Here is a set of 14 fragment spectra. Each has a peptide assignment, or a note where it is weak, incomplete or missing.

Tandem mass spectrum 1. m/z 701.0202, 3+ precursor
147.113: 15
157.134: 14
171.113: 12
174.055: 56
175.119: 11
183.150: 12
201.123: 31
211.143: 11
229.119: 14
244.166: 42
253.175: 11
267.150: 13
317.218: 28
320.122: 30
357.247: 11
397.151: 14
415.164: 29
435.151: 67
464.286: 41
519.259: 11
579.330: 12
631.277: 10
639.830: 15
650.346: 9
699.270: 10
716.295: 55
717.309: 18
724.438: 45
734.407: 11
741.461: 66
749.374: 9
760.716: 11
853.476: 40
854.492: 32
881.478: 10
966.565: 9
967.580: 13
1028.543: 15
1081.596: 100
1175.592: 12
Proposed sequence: NPNFDQPLFFFDVYLPK, probability 99%
Modified residues: none
Calculated monoisotopic mass: 2100.0357 Da
Mass error: +1.5 ppm
Bonds covered: 8 of 16
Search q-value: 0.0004
Order taken from the database: N1-Q6, P7-L8, D12-Y14
Fragment ions: y1 at 147.113, y2 at 244.166, y3 at 357.247, y6 at 734.407, y7 at 881.478, y8 at 1028.543, y9 at 1175.592, b6 at 716.295, b6-NH3 at 699.270

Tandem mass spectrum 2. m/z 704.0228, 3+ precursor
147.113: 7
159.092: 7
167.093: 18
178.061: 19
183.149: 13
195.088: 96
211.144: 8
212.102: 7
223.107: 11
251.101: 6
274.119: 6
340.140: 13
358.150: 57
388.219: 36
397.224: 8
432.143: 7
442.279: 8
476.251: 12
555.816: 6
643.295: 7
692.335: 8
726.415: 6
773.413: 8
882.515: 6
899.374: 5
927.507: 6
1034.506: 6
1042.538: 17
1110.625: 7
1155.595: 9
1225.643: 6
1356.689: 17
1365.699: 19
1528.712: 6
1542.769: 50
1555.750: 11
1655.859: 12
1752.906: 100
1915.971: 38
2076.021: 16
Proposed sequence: GHYPIWMDIDRPGLAPGSK, probability 99%
Modified residues: none
Calculated monoisotopic mass: 2109.0466 Da
Mass error: -0.0 ppm
Bonds covered: 11 of 18
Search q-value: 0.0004
Protein's organism: Nematostella vectensis
Order taken from the database: G1-H2, I9-D10, P12-A15, P16-S18
Fragment ions: y1 at 147.113, y4 at 388.219, y8 at 726.415, y9 at 882.515, y11 at 1110.625, y11++ at 555.816, y12 at 1225.643, y13 at 1356.689, y14 at 1542.769, y15 at 1655.859, y16 at 1752.906, y17 at 1915.971, b2 at 195.088, b3 at 358.150, b3-H2O at 340.140, a2 at 167.093, int PI-CO at 183.149, int PI at 211.144, int PIW at 397.224, int PIWMD at 643.295, Imm-W at 159.092

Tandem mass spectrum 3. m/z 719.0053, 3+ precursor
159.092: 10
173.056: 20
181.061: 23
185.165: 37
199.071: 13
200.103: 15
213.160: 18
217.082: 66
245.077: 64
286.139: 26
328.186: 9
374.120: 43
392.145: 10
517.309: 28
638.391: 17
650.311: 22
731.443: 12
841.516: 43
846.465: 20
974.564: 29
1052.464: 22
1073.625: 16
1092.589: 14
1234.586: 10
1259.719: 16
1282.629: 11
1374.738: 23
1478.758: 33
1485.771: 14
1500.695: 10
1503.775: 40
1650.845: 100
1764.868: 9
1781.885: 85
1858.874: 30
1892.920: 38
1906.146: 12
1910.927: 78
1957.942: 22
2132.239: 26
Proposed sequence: DEEMFEDWVKDTIGANKK, probability 99%
Modified residues: none
Calculated monoisotopic mass: 2153.9939 Da
Mass error: +0.1 ppm
Bonds covered: 11 of 17
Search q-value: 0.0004
Protein's organism: Nematostella vectensis
Order taken from the database: D1-E2, T12-I13, G14-K18
Fragment ions: y5 at 517.309, y7 at 731.443, y8 at 846.465, y9 at 974.564, y10 at 1073.625, y11 at 1259.719, y12 at 1374.738, y13 at 1503.775, y14 at 1650.845, y15 at 1781.885, y16 at 1910.927, b2 at 245.077, b3 at 374.120, y13-H2O at 1485.771, y15-NH3 at 1764.868, y16-H2O at 1892.920, a2 at 217.082, int FED at 392.145, Imm-W at 159.092

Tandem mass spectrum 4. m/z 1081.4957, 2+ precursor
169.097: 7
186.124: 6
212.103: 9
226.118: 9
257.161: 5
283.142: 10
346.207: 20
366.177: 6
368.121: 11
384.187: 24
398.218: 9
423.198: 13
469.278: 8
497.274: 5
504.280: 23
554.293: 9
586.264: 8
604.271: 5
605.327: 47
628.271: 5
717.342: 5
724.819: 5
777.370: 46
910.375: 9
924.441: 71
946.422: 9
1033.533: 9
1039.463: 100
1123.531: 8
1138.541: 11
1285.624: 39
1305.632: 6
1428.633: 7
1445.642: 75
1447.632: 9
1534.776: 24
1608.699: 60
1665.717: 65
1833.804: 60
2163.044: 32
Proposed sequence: ITGGPAGYC[Carbamidomethyl]FVDFGDTGTAQK, probability 99%
Modified residues: carbamidomethylation on C9
Calculated monoisotopic mass: 2160.9786 Da
Mass error: -0.8 ppm
Bonds covered: 12 of 20
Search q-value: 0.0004
Protein's organism: Nematostella vectensis
Order taken from the database: I1-G4, P5-A6, G14-D15, G17-T18, A19-K21
Fragment ions: y3 at 346.207, y5 at 504.280, y6 at 605.327, y8 at 777.370, y9 at 924.441, y10 at 1039.463, y11 at 1138.541, y12 at 1285.624, y13 at 1445.642, y14 at 1608.699, y15 at 1665.717, y17 at 1833.804, b6 at 497.274, b7 at 554.293, b11 at 1123.531, y2-H2O at 257.161, y13-NH3 at 1428.633, a6 at 469.278, int PA at 169.097, int GGP at 212.103, int GPA at 226.118, int GGPA at 283.142

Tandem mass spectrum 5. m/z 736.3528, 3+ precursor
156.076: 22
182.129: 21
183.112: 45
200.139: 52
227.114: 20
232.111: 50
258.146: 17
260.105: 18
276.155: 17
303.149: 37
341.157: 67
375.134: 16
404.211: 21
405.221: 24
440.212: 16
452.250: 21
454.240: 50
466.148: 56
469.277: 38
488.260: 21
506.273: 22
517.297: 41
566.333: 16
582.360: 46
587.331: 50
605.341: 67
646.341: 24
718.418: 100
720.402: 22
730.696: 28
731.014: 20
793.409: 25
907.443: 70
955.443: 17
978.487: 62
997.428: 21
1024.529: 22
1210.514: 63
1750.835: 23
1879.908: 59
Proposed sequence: QVTEKEQEEQANFELQEK, probability 90%
Modified residues: none
Calculated monoisotopic mass: 2206.0390 Da
Mass error: -1.1 ppm
Bonds covered: 7 of 17
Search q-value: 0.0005
Protein's organism: Nematostella vectensis
Order taken from the database: Q1-Q10, E17-K18
Fragment ions: y2 at 276.155, y3 at 404.211, y4 at 517.297, y5 at 646.341, y6 at 793.409, y7 at 907.443, y8 at 978.487, y2-H2O at 258.146, b4-H2O at 440.212, b8-NH3 at 955.443, a2 at 200.139

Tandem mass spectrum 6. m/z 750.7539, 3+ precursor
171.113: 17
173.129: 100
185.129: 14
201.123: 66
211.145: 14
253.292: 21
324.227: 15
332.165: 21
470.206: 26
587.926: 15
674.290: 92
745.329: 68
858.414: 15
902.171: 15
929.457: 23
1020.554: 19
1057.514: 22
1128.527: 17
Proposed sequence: SIMAPLLLLGIAGAAIAGFC[Carbamidomethyl]YK, probability 90%
Modified residues: carbamidomethylation on C20
Calculated monoisotopic mass: 2249.2316 Da
Mass error: +3.7 ppm
Bonds covered: 8 of 21
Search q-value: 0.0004
Protein's organism: Nematostella vectensis
Order taken from the database: S1-I2, A4-A12, G13-A14, G18-F19, C20-K22
Fragment ions: y3 at 470.206, y5 at 674.290, y6 at 745.329, y7 at 858.414, y8 at 929.457, y10 at 1057.514, b2 at 201.123, b3 at 332.165, a2 at 173.129, int LG at 171.113, int IA at 185.129, int PL at 211.145, int PLL at 324.227

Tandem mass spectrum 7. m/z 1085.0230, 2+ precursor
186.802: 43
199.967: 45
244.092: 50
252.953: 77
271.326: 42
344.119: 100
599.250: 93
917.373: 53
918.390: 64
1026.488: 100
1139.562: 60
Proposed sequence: [Gln->pyro-Glu]-QMENIGNFLLFC[Carbamidomethyl]ESLGVSK, probability 60%
Fragment ions: y9 at 1026.488, y10 at 1139.562, b5 at 599.250, b8 at 917.373, int EN at 244.092

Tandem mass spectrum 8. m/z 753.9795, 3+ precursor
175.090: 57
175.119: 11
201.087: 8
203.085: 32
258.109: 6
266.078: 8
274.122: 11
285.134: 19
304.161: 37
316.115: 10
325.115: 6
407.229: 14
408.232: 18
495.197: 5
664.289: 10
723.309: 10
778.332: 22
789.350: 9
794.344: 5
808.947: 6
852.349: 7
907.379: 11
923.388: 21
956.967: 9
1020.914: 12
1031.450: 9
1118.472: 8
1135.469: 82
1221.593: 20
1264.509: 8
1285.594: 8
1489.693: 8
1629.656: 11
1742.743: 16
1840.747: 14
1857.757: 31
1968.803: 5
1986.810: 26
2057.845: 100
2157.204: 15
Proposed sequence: AMAEDINNHEPMENGTSDER, probability 99%
Modified residues: none
Calculated monoisotopic mass: 2258.9168 Da
Mass error: -0.1 ppm
Bonds covered: 12 of 19
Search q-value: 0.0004
Order taken from the database: A1-M2, N7-H9, P11-M12, G15-D18
Fragment ions: y1 at 175.119, y2 at 304.161, y6 at 664.289, y7 at 778.332, y8 at 907.379, y10 at 1135.469, y11 at 1264.509, y14 at 1629.656, y15 at 1742.743, y16 at 1857.757, y17 at 1986.810, y18 at 2057.845, b2 at 203.085, b3 at 274.122, y16-NH3 at 1840.747, y17-H2O at 1968.803, y18-NH3++ at 1020.914, a2 at 175.090, int AE at 201.087, int AED at 316.115, int NNHE at 495.197

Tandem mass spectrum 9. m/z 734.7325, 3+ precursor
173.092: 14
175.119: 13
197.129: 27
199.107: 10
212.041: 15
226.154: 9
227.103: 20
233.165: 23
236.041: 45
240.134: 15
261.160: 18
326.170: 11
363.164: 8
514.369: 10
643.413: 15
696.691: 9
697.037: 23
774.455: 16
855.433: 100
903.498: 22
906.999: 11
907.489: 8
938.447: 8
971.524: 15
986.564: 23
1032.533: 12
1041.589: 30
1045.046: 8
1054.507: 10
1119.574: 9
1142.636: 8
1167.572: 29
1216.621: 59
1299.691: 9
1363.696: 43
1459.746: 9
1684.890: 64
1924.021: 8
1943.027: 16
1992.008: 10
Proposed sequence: IFEKPKKDPSEEMEILLR, probability 99%
Modified residues: none
Calculated monoisotopic mass: 2201.1766 Da
Mass error: -0.4 ppm
Bonds covered: 13 of 17
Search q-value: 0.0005
Protein's organism: Nematostella vectensis
Order taken from the database: P5-K6, K7-D8
Fragment ions: y1 at 175.119, y4 at 514.369, y5 at 643.413, y6 at 774.455, y7 at 903.498, y8 at 1032.533, y9 at 1119.574, y10 at 1216.621, y12 at 1459.746, y14 at 1684.890, y15++ at 906.999, y16++ at 971.524, y17++ at 1045.046, y17+++ at 697.037, b2 at 261.160, b8 at 986.564, b11 at 1299.691, y16-H2O at 1924.021, a2 at 233.165, int KP at 226.154

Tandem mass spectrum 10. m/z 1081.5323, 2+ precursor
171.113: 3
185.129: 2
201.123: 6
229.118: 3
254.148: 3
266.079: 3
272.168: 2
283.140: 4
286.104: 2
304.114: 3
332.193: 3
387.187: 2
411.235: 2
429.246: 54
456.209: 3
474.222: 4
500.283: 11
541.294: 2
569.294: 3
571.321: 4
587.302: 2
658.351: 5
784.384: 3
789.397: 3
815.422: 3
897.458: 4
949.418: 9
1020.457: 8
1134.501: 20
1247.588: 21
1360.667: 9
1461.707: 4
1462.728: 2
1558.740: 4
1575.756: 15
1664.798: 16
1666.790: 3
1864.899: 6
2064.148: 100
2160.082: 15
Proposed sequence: AVTDSINTLLNAC[Carbamidomethyl]MSAAPGQK, probability 99%
Modified residues: carbamidomethylation on C13
Calculated monoisotopic mass: 2161.0507 Da
Mass error: -0.3 ppm
Bonds covered: 16 of 20
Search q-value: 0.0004
Protein's organism: Nematostella vectensis
Order taken from the database: A1-V2, T3-D4, G19-K21
Fragment ions: y3 at 332.193, y4 at 429.246, y5 at 500.283, y6 at 571.321, y7 at 658.351, y8 at 789.397, y9 at 949.418, y10 at 1020.457, y11 at 1134.501, y12 at 1247.588, y13 at 1360.667, y14 at 1461.707, y15 at 1575.756, b2 at 171.113, b4 at 387.187, b5 at 474.222, b6 at 587.302, y4-H2O at 411.235, y15-NH3 at 1558.740, b3-H2O at 254.148, b5-H2O at 456.209, b6-H2O at 569.294, b8-H2O at 784.384, b9-H2O at 897.458, int VT at 201.123, int PGQ at 283.140, int TDS-H2O at 286.104, int TDS at 304.114

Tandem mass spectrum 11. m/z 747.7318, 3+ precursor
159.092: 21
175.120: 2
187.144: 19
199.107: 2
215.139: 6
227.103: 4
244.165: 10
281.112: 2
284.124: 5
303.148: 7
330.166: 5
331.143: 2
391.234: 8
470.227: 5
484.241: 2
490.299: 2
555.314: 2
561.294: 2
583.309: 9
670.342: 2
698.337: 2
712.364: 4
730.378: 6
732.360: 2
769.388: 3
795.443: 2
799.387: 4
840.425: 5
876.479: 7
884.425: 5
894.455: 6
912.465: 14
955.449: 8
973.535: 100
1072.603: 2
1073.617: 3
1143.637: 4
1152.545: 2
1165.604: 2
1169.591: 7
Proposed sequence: TIDPGSVELWAVPEGSIVFPK, probability 98%
Modified residues: none
Calculated monoisotopic mass: 2240.1729 Da
Mass error: +0.3 ppm
Bonds covered: 13 of 20
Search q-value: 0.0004
Protein's organism: Nematostella vectensis
Order taken from the database: T1-I2, P4-G5, S6-V7, E14-I17, P20-K21
Fragment ions: y2 at 244.165, y3 at 391.234, y4 at 490.299, y8 at 876.479, y9 at 973.535, y10 at 1072.603, y11 at 1143.637, b2 at 215.139, b3 at 330.166, b5 at 484.241, b7 at 670.342, b8 at 799.387, b9 at 912.465, b11 at 1169.591, b9-H2O at 894.455, a2 at 187.144, int PE-CO at 199.107, int PE at 227.103, int PEG at 284.124, int PGSVE at 470.227, int PGSVEL at 583.309, Imm-W at 159.092

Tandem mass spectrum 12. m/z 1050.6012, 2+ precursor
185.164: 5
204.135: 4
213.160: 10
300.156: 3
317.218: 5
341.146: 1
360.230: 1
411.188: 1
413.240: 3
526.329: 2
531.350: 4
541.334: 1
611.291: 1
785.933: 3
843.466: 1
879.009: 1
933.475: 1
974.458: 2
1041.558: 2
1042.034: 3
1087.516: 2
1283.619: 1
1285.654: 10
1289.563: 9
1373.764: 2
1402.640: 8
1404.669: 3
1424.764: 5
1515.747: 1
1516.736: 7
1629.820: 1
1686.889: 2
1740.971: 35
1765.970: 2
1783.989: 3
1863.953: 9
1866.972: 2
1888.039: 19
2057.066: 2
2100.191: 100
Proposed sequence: IVFPAAKDEDKELITIIGK, probability 90%
Modified residues: none
Calculated monoisotopic mass: 2099.1878 Da
Mass error: +0.0 ppm
Bonds covered: 6 of 18
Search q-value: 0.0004
Protein's organism: Nematostella vectensis
Order taken from the database: I1-V2, P4-K7, D8-I14, T15-I16, G18-K19
Fragment ions: y2 at 204.135, y3 at 317.218, y5 at 531.350, y12 at 1373.764, y16 at 1740.971, y17 at 1888.039, b2 at 213.160, b3 at 360.230, b16 at 1783.989, b16-H2O at 1765.970, a2 at 185.164, parent at 2100.191

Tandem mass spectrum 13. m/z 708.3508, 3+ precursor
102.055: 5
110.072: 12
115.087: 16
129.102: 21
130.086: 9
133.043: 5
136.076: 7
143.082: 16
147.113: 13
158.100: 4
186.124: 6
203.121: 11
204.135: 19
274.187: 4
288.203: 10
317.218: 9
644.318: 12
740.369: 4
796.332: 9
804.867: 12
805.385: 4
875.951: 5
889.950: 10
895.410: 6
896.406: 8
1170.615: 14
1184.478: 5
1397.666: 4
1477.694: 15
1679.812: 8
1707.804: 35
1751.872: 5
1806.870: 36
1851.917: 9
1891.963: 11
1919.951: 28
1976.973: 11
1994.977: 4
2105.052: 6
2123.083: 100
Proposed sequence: AAETGSLEGHPLPSIDHTYK, probability 90%
Modified residues: none
Calculated monoisotopic mass: 2122.0331 Da
Mass error: -1.2 ppm
Bonds covered: 5 of 19
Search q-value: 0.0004
Protein's organism: Nematostella vectensis
Order taken from the database: G5-H10, P11-Y19
Fragment ions: y1 at 147.113, y10 at 1170.615, y16++ at 875.951, y17 at 1851.917, b2 at 143.082, y1-H2O at 129.102, y1-NH3 at 130.086, a2 at 115.087, Imm-E at 102.055, Imm-H at 110.072, Imm-Y at 136.076

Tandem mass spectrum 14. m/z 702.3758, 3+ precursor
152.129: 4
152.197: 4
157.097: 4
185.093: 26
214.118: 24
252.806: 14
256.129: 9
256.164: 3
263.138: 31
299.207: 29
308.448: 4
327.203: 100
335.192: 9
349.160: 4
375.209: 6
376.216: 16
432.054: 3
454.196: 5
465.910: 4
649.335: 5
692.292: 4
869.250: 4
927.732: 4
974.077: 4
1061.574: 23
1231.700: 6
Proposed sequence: [Acetyl]-AAASELAAFAVGEISQVLSTK, probability 90%
Modified residues: acetylation on the N-terminus
Calculated monoisotopic mass: 2104.1052 Da
Mass error: +0.2 ppm
Bonds covered: 5 of 20
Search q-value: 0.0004
Protein's organism: Nematostella vectensis
Order taken from the database: A1-A2, S4-F9, A10-V11, G12-L18, S19-K21
Fragment ions: y3 at 335.192, y10 at 1061.574, y12 at 1231.700, b2 at 185.093, b3 at 256.129, b5-H2O at 454.196, a2 at 157.097, int LAA at 256.164

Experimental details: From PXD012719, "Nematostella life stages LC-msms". Species: Nematostella vectensis. The enzyme used for digestion was trypsin. The spectra were recorded on Q Exactive. Note that fragments of known charge are reported as if singly charged.